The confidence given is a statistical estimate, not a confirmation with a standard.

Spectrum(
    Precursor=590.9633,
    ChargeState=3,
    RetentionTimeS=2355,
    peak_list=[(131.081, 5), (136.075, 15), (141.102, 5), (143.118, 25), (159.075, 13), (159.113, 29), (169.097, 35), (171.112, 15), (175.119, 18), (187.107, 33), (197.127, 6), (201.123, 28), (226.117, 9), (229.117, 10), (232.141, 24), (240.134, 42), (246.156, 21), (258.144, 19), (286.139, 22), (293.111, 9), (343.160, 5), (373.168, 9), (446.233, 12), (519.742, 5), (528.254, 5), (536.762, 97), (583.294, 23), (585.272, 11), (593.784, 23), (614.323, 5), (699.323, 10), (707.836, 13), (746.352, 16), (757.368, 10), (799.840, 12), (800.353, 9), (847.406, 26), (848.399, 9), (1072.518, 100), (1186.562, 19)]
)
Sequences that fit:
  VSAVDLNPQTYHAEAR (99%)
Molecular formula: C76H119N23O26
Calculated mass: 1769.8697 Da
Intensity explained: 90%
Bonds covered: 11 of 15
From protein: Mammalian cell entry related domain protein (Pden_1268, A1B1H9)
Position in protein: 69-84
Protein's organism: Paracoccus denitrificans
Order not shown by the fragments: V1-S2, D5-L6, P8-Q9, A13-E14
Peak assignments: y1 = 175.12, y2 = 246.16, y4 = 446.23, y5 = 583.29, y6 = 746.35, y7 = 847.41, y9 = 1072.52, y9²⁺ = 536.76, y10 = 1186.56, y10²⁺ = 593.78, y12²⁺ = 707.84, y13²⁺ = 757.37, b2 = 187.11, b3 = 258.14, y9-NH3²⁺ = 528.25, y10-NH3²⁺ = 585.27, y12-NH3²⁺ = 699.32, b2-H2O = 169.10, b3-H2O = 240.13, a2 = 159.11, internal-SA-CO = 131.08, internal-AV-CO = 143.12, internal-SA = 159.08, internal-AV = 171.11, internal-DL-CO = 201.12, internal-PQ = 226.12, internal-DL = 229.12, internal-AVD = 286.14, internal-DLN = 343.16, internal-SAVD = 373.17, imm Y = 136.08

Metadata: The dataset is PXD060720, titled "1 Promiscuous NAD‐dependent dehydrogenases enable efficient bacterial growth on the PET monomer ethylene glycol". The sample was obtained from Paracoccus denitrificans SD1. The sample: material: cells. Proteolysis was carried out with trypsin. Spectra were acquired by HCD fragmentation; the instrument was Orbitrap Exploris 480.